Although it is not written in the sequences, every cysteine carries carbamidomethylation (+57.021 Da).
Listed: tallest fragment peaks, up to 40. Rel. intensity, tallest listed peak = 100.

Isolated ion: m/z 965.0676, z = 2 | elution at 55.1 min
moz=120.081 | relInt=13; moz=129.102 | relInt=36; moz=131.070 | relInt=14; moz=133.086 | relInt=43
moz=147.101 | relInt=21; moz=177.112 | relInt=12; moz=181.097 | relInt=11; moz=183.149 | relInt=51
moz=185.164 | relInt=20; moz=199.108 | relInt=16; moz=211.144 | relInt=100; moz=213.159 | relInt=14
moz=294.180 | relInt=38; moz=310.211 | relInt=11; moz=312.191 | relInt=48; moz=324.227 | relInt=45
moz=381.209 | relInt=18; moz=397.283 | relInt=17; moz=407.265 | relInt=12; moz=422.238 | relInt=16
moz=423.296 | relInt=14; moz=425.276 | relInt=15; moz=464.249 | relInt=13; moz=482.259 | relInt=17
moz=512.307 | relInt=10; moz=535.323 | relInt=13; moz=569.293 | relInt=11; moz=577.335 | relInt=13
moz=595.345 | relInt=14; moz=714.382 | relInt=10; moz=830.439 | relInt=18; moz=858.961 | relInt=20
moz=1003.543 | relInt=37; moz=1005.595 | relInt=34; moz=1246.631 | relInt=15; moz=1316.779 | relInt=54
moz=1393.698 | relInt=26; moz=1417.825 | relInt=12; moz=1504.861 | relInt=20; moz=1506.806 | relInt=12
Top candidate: LPTISTPTIPILLSTYAK
P(correct): 99%
Molecular formula: C91H153N19O26
Monoisotopic mass: 1928.1234 Da
Precursor mass error: -1.4 ppm
Bonds covered: 9 of 17
Precursor neutral mass: 1928.121 Da
Order not fixed by the main ion series: L1-P2, P7-I9, P10-L13, Y16-K18
Labelled peaks: 129.102 [y1-18] | 181.097 [PT-18 internal] | 183.149 [a2] | 199.108 [PT internal] | 211.144 [b2] | 294.180 [b3-18] | 312.191 [b3] | 324.227 [IPI internal] | 381.209 [y3] | 397.283 [a4] | 407.265 [b4-18] | 425.276 [b4] | 464.249 [y4-18] | 482.259 [y4] | 512.307 [b5] | 569.293 [y5] | 595.345 [b6-18] | 1005.595 [y9] | 1316.779 [y12] | 1417.825 [y13] | 1504.861 [y14]

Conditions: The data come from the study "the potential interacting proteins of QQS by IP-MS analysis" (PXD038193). Source species: Arabidopsis thaliana. Sample details: material: anthers; time: flower stage 12-15; genotype: QQS overexpression (35S:QQS-Flag); extract: anti-FLAG immunoprecipitation. Proteolytic enzyme: trypsin. Setup: LTQ, HCD.